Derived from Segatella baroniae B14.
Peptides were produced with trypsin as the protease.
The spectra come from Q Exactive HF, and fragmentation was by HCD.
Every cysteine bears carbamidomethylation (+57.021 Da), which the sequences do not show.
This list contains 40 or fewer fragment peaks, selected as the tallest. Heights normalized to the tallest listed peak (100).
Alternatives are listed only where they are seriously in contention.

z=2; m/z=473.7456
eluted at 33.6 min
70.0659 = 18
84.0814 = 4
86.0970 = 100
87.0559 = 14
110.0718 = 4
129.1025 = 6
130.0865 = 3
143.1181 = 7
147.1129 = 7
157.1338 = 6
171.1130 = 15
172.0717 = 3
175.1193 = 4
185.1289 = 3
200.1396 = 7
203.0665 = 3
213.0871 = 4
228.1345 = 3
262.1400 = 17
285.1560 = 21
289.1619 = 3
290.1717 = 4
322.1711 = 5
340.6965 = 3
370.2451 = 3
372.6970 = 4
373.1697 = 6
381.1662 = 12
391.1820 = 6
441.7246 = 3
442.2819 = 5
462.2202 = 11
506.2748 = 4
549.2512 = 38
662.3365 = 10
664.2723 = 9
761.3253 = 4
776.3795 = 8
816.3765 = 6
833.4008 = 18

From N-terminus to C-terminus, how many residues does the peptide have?
A total of 9 residues.

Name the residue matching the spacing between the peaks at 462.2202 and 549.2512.
Here the gap is 87.0310, a match for serine (S) with its residue mass of 87.0320.

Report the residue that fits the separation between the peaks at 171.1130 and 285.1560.
It works out to 114.0430, which fits asparagine (N) (residue mass 114.0429).

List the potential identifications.
LGNLSAEDK
P(correct): 99%
Runners-up: none found

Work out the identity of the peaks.
m/z 84.08: imm(K-NH3)
m/z 86.10: imm(L/I)
m/z 87.06: imm(N)
m/z 129.10: y_1-H2O
m/z 130.09: y_1-NH3
m/z 143.12: a_2
m/z 147.11: y_1
m/z 171.11: b_2
m/z 172.07: int. GN
m/z 200.14: int. NL-CO
m/z 228.13: int. NL
m/z 262.14: y_2
m/z 285.16: b_3
m/z 373.17: y_3-H2O
m/z 391.18: y_3
m/z 462.22: y_4
m/z 549.25: y_5
m/z 662.34: y_6
m/z 776.38: y_7
m/z 816.38: y_8-NH3
m/z 833.40: y_8